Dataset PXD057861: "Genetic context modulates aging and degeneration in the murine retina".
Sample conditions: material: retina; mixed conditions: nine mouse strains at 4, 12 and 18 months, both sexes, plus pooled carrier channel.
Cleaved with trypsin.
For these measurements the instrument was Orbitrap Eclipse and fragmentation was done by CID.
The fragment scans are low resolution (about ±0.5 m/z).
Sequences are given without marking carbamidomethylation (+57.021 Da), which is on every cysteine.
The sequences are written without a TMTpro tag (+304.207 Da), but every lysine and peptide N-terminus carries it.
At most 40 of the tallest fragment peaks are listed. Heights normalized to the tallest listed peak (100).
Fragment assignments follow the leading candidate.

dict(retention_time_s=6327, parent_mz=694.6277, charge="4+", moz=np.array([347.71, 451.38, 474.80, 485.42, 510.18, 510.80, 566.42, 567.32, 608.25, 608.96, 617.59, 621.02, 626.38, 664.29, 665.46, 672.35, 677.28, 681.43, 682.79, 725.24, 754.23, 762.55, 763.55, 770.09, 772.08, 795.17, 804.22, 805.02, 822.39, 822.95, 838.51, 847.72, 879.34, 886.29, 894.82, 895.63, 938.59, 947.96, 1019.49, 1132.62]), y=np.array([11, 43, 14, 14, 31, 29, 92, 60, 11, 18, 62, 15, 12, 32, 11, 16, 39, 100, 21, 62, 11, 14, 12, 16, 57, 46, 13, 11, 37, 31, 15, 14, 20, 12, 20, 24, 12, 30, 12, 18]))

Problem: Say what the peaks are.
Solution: 347.71 y3^2 | 451.38 y1 | 485.42 y6^2 | 566.42 y2 | 617.59 b9^2 | 621.02 y9^2 | 664.29 y10^2 | 672.35 b10-H2O^2 | 681.43 b10^2 | 725.24 b11^2 | 772.08 y12^2 | 795.17 b13-H2O^2 or y4 | 804.22 b13^2 | 822.39 y13^2 | 838.51 b14-H2O^2 | 847.72 b14^2 | 879.34 y14^2 | 938.59 b16-H2O^2 | 947.96 b16^2 | 1019.49 b7 | 1132.62 b8

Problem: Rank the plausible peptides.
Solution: VQSLTDALTQSSASLSSTQDK (confidence 0.99)

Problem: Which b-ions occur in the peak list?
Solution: b7, b8, b9, b10, b11, b13, b14 and b16.

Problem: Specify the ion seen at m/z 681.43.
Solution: mz=681.43; ion=b10^2; description=the first 10 residues (VQSLTDALTQ), charge 2+

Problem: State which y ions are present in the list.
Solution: y1, y2, y3, y6, y9, y10, y12, y13 and y14.